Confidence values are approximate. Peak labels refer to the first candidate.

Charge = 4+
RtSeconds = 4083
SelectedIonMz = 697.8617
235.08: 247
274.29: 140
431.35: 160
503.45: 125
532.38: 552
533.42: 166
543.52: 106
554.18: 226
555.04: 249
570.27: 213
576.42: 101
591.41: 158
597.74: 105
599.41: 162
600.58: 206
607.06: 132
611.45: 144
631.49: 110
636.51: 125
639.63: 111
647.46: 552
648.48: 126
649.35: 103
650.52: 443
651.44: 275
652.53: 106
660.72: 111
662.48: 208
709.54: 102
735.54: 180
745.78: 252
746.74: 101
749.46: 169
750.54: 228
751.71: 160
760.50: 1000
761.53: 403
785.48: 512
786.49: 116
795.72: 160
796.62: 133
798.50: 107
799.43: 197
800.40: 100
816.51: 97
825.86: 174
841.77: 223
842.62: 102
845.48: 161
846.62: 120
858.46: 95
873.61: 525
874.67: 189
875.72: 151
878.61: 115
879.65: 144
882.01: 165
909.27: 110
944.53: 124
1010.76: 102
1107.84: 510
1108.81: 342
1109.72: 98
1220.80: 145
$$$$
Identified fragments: 431.35 is y(5), 532.38 is y(6), 533.42 is y(6) 13C, 647.46 is y(7), 650.52 is b(10)^2, 660.72 is y(13)^2, 735.54 is b(12)^2, 745.78 is y(15)^2, 760.50 is y(8), 761.53 is y(8) 13C, 785.48 is b(6), 786.49 is b(6) 13C, 841.77 is b(14)^2, 873.61 is y(9), 874.67 is y(9) 13C, 1010.76 is y(10), 1107.84 is y(11), 1108.81 is y(11) 13C, 1220.80 is y(12)
Peptide call: KTC[+57.0215]EEHQLC[+71.0371]VVAVLPHILDTGAAGR
Chance of being right: 70%
Close rivals: something else (30%)

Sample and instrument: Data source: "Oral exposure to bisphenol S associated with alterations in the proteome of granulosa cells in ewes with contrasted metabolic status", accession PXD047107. Organism(s): Ovis aries. Conditions of this sample: strain: Ile-de-France; material: granulosa cells from preovulatory follicles; fraction: gel band 3. Digestion was done with trypsin. Spectra from LTQ Orbitrap Velos. Expect fragment mass errors of up to 0.5 m/z.